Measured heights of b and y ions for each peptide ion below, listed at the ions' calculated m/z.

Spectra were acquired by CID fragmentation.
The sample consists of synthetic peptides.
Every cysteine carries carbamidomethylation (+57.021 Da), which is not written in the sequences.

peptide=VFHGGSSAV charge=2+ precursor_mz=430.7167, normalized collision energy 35
pk 189.123 8 [y2], pk 276.155 2 [y3], pk 363.187 27 [y4], pk 372.177 38 [b8 2+], pk 381.182 2 [y8 2+], pk 384.203 4 [b3], pk 441.224 1 [b4], pk 477.230 3 [y6],
pk 498.246 2 [b5], pk 585.278 5 [b6], pk 614.289 3 [y7], pk 672.310 13 [b7], pk 743.347 100 [b8], pk 761.358 3 [y8]

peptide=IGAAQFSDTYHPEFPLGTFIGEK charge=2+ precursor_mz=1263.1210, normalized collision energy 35
pk 441.246 1 [b5], pk 446.261 2 [y4], pk 588.314 2 [b6], pk 593.329 3 [y5], pk 694.377 3 [y6], pk 751.398 10 [y7], pk 790.373 6 [b8], pk 831.383 1 [b15 2+],
pk 864.483 3 [y8], pk 868.438 2 [y15 2+], pk 891.421 2 [b9], pk 916.436 2 [b17 2+], pk 925.952 2 [y16 2+], pk 961.535 31 [y9], pk 966.960 2 [b18 2+], pk 969.468 1 [y17 2+],
pk 1040.494 3 [b19 2+], pk 1043.002 4 [y18 2+], pk 1054.484 5 [b10], pk 1097.036 3 [b20 2+], pk 1107.031 3 [y19 2+], pk 1108.604 17 [y10], pk 1125.547 4 [b21 2+], pk 1142.550 8 [y20 2+],
pk 1178.068 5 [y21 2+], pk 1190.068 5 [b22 2+], pk 1191.543 77 [b11], pk 1206.579 6 [y22 2+], pk 1237.646 6 [y11], pk 1288.596 1 [b12], pk 1334.699 100 [y12], pk 1417.638 12 [b13],
pk 1471.758 19 [y13], pk 1564.707 24 [b14], pk 1634.821 7 [y14], pk 1661.759 1 [b15], pk 1735.869 16 [y15], pk 1774.844 4 [b16], pk 1831.865 2 [b17], pk 1850.896 3 [y16],
pk 1932.913 2 [b18], pk 1937.928 5 [y17]

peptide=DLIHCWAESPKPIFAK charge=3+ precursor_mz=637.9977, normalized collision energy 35
pk 218.150 1 [y2], pk 229.118 7 [b2], pk 342.202 2 [b3], pk 365.218 2 [y3], pk 400.755 5 [y7 2+], pk 444.271 24 [y8 2+], pk 479.261 6 [b4], pk 508.792 2 [y9 2+],
pk 513.229 2 [b8 2+], pk 544.311 3 [y10 2+], pk 556.745 5 [b9 2+], pk 575.355 11 [y5], pk 703.450 2 [y6], pk 717.366 44 [y12 2+], pk 774.387 4 [b13 2+], pk 785.895 100 [y13 2+],
pk 800.503 10 [y7], pk 825.371 4 [b6], pk 842.437 26 [y14 2+], pk 847.922 4 [b14 2+], pk 883.440 8 [b15 2+], pk 887.535 4 [y8], pk 896.408 5 [b7], pk 1016.578 2 [y9],
pk 1025.451 16 [b8], pk 1087.615 1 [y10], pk 1112.483 8 [b9], pk 1273.694 2 [y11]